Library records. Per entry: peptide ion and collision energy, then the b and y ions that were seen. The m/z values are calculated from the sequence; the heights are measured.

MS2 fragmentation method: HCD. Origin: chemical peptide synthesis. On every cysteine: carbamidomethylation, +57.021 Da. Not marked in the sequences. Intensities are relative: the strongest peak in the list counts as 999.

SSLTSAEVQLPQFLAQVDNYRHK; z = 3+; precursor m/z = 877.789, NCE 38
147.113 217 y1
175.071 419 b2
288.155 195 b3
302.172 216 y4^2
359.193 103 y5^2
440.273 128 y3
603.336 134 y4
695.865 111 y11^2
717.379 999 y5
808.421 373 y13^2
832.406 472 y6
864.963 117 y14^2
931.474 404 y7
1059.533 372 y8
1130.570 825 y9
1243.654 389 y10
1390.723 393 y11
1615.834 836 y13

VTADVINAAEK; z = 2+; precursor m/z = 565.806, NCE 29
147.113 32 y1
201.123 421 b2
272.160 8 b3
276.155 38 y2
347.193 66 y3
372.716 14 y7^2
387.187 175 b4
418.230 72 y4
430.230 2 y8^2
465.748 8 y9^2
486.256 41 b5
516.272 39 y10^2
532.273 241 y5
599.340 6 b6
645.357 459 y6
744.425 239 y7
859.452 465 y8
930.489 999 y9
1031.537 291 y10

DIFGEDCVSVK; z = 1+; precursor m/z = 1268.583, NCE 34
147.113 319 y1
229.118 443 b2
246.181 146 y2
333.213 917 y3
376.187 430 b3
432.282 534 y4
433.208 400 b4
562.251 508 b5
592.312 999 y5
677.278 420 b6
707.339 539 y6
836.382 157 y7
837.308 365 b7
893.403 469 y8
936.377 171 b8
1023.409 113 b9
1040.472 396 y9
1122.477 30 b10
1153.556 155 y10

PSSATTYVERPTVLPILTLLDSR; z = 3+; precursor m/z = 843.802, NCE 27
175.119 98 y1
185.092 772 b2
262.151 971 y2
272.124 289 b3
343.161 523 b4
377.178 118 y3
444.209 334 b5
490.262 195 y4
514.311 778 y9^2
545.257 175 b6
546.770 217 b10^2
570.853 160 y10^2
603.346 159 y5
645.820 122 b12^2
695.354 486 b13^2
704.394 407 y6
708.320 116 b7
719.437 53 y13^2
751.896 934 b14^2
797.488 180 y14^2
800.422 163 b15^2
807.388 89 b8
817.478 338 y7
856.965 159 b16^2
862.009 296 y15^2
911.543 381 y16^2
913.507 161 b17^2
930.562 128 y8
936.431 38 b9
964.030 90 b18^2
993.075 575 y17^2
1027.615 999 y9
1043.599 642 y18^2
1092.532 66 b10
1094.123 789 y19^2
1129.641 260 y20^2
1134.628 84 b21^2
1140.699 77 y10
1173.157 807 y21^2
1216.673 720 y22^2
1389.701 50 b13
1437.868 62 y13
1502.785 165 b14

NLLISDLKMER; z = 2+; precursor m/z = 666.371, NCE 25
175.119 96 y1
228.134 593 b2
304.162 27 y2
341.218 849 b3
435.202 104 y3
439.724 46 y7^2
454.302 152 b4
496.266 163 y8^2
541.334 26 b5
552.808 783 y9^2
563.297 82 y4
609.350 126 y10^2
656.361 53 b6
676.381 164 y5
769.445 16 b7
791.408 145 y6
878.440 932 y7
991.524 999 y8
1028.581 15 b9
1104.608 533 y9
1157.623 37 b10

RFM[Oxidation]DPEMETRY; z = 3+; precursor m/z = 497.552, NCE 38
182.081 114 y1
226.110 167 b3^2
283.623 62 b4^2
304.177 145 b2
332.150 10 b5^2
338.182 54 y2
439.230 471 y3
451.212 173 b3
463.208 12 y7^2
566.239 999 b4
568.273 499 y4
663.292 134 b5
699.313 650 y5
792.334 261 b6
828.356 111 y6
925.408 45 y7

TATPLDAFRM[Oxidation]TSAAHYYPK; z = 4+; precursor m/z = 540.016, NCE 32
147.113 199 y1
173.092 830 b2
244.166 640 y2
274.140 165 b3
354.179 125 y5^2
389.698 25 y6^2
407.229 198 y3
425.216 14 y7^2
468.732 25 y8^2
519.256 21 y9^2
520.254 142 y13^3
558.596 174 y14^3
570.292 184 y4
596.291 227 y15^3
599.304 22 b6
628.642 999 y16^3
662.324 207 y17^3
670.824 21 y11^2
707.351 125 y5
725.853 60 b14^2
744.359 69 y12^2
778.388 80 y6
779.877 162 y13^2
837.391 662 y14^2
849.425 65 y7
893.933 393 y15^2
942.459 81 y16^2
1037.505 22 y9

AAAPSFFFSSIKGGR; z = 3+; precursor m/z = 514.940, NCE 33
143.081 999 b2
175.119 59 y1
209.132 26 y4^2
214.119 209 b3
232.140 28 y2
265.674 12 y5^2
289.162 331 y3
309.190 37 y6^2
352.706 105 y7^2
417.257 321 y4
426.240 339 y8^2
499.775 596 y9^2
530.341 134 y5
573.309 627 y10^2
616.825 972 y11^2
656.340 51 b13^2
665.351 562 y12^2
700.870 111 y13^2
704.405 862 y7
851.473 940 y8
998.542 572 y9
1145.610 184 y10
1232.642 226 y11

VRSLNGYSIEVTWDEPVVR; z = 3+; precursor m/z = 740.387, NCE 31
175.119 303 y1
274.187 59 y2
395.714 31 b7^2
439.230 94 b8^2
450.732 28 y7^2
456.293 27 b4
470.309 649 y4
501.256 67 y8^2
560.293 108 b10^2
599.351 666 y5
627.357 96 b6
660.351 67 b12^2
714.378 999 y6
715.370 298 y12^2
790.421 212 b7
877.453 450 b8
882.434 38 y15^2
900.457 879 y7
990.537 317 b9
1001.505 934 y8
1100.573 306 y9
1119.579 652 b10
1218.648 162 b11
1229.616 198 y10
1319.695 118 b12

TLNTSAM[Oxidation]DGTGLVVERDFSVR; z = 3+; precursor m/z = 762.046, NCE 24
175.119 28 y1
215.139 278 b2
329.182 99 b3
430.230 88 b4
504.267 16 y8^2
508.288 33 y4
517.262 34 b5
588.299 20 b6
638.854 37 y11^2
689.378 31 y12^2
717.889 194 y13^2
775.402 175 y14^2
848.920 272 y15^2
884.438 499 y16^2
888.925 12 b17^2
927.954 698 y17^2
962.459 19 b18^2
978.478 475 y18^2
1005.975 37 b19^2
1035.500 999 y19^2
1055.510 12 b20^2

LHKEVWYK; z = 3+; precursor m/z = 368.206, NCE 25
147.113 171 y1
248.631 20 y3^2
251.150 134 b2
254.648 22 b4^2
298.166 8 y4^2
304.182 44 b5^2
310.176 217 y2
379.245 22 b3
397.221 51 b6^2
426.734 129 y6^2
478.753 27 b7^2
495.264 999 y7^2
496.255 282 y3
508.288 58 b4
595.324 55 y4
607.356 36 b5
724.366 91 y5
793.436 15 b6
852.461 64 y6

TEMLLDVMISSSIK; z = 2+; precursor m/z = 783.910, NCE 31
147.113 71 y1
231.098 999 b2
260.197 37 y2
347.229 46 y3
362.138 617 b3
434.261 130 y4
475.222 193 b4
521.293 264 y5
588.306 32 b5
634.377 184 y6
703.333 65 b6
765.417 347 y7
802.401 28 b7
864.486 304 y8
933.442 15 b8
979.513 842 y9
1092.597 791 y10
1205.681 309 y11
1336.721 214 y12

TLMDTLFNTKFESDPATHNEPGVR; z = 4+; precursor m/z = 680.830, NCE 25
175.119 17 y1
215.139 333 b2
346.180 11 b3
404.707 11 y7^2
428.262 36 y4
455.230 22 y8^2
461.206 14 b4
539.275 339 y10^2
557.304 18 y5
633.638 27 y17^3
640.305 25 y12^2
671.347 27 y6
675.338 56 b6
682.661 62 y18^3
704.826 16 y13^2
720.355 44 y19^3
754.038 121 y20^3
778.360 50 y14^2
792.380 259 y21^3
808.406 16 y7
822.385 25 b14^2
836.060 999 y22^3
842.408 29 y15^2
873.755 34 y23^3
949.953 20 y17^2
1023.487 29 y18^2

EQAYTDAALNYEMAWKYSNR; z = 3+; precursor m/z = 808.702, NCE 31
175.119 269 y1
258.108 999 b2
329.146 511 b3
376.194 515 y3
427.219 125 y6^2
539.257 608 y4
667.352 511 y5
731.333 560 y11^2
787.875 539 y12^2
823.393 921 y13^2
853.432 708 y6
858.912 476 y14^2
916.425 616 y15^2
924.469 665 y7
966.949 690 y16^2
1048.481 358 y17^2
1083.999 442 y18^2
1184.552 589 y9
1347.615 285 y10
1461.658 210 y11
1574.742 132 y12